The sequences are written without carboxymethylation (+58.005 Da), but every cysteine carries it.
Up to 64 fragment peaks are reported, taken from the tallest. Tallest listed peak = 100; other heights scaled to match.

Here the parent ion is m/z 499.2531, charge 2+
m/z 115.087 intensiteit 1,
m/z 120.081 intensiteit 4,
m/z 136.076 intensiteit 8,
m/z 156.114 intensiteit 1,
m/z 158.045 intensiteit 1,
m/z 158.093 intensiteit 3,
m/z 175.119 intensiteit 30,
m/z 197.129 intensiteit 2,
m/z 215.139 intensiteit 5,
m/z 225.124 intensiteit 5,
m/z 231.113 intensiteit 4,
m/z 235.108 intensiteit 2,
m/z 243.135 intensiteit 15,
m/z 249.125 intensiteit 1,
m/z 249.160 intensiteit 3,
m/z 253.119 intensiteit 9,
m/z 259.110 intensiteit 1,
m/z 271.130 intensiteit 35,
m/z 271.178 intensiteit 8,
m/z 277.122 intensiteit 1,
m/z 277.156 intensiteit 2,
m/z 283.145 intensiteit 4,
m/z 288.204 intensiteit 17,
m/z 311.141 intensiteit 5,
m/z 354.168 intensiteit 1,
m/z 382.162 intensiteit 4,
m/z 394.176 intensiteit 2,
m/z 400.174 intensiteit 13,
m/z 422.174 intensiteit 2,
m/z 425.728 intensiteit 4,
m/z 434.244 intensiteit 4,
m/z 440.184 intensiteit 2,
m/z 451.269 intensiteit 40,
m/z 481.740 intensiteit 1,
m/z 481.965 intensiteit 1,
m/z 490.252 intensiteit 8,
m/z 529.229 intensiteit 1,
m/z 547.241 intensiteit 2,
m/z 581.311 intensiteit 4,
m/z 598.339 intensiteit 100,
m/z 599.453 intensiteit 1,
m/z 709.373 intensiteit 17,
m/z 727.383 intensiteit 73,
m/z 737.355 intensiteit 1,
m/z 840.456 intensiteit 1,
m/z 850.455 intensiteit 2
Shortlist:
1. [Formyl]-ELEFYLR	highly likely
Elemental formula: C47H68N10O14
Calculated monoisotopic mass: 996.4916 Da
Explained intensity: 92%
Bonds covered: 6 of 6
Protein match: Small ribosomal subunit protein eS8 (RPS8, P62241)
Protein positions: 194-200
Peak labels: 120.08 -> imm. F; 136.08 -> imm. Y; 158.05 -> b1; 158.09 -> y1-NH3; 175.12 -> y1; 243.14 -> a2; 249.13 -> int EF-CO; 249.16 -> int YL-CO; 253.12 -> b2-H2O; 259.11 -> int EF-H2O; 271.13 -> b2; 271.18 -> y2-NH3; 277.12 -> int EF; 277.16 -> int YL; 283.15 -> int FY-CO; 288.20 -> y2; 311.14 -> int FY; 382.16 -> b3-H2O; 400.17 -> b3; 422.17 -> int EFY-H2O; 434.24 -> y3-NH3; 440.18 -> int EFY; 451.27 -> y3; 490.25 -> p-H2O^2+; 529.23 -> b4-H2O; 547.24 -> b4; 581.31 -> y4-NH3; 598.34 -> y4; 709.37 -> y5-H2O; 727.38 -> y5; 840.46 -> y6

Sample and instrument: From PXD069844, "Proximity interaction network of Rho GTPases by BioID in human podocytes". Sample source (organism): Homo sapiens. The sample: material: immortalized podocytes, streptavidin pulldown; treatment: BioID bait Cdc42; genotype: wild type. Digestion of the proteins employed trypsin. Recorded on Orbitrap Fusion.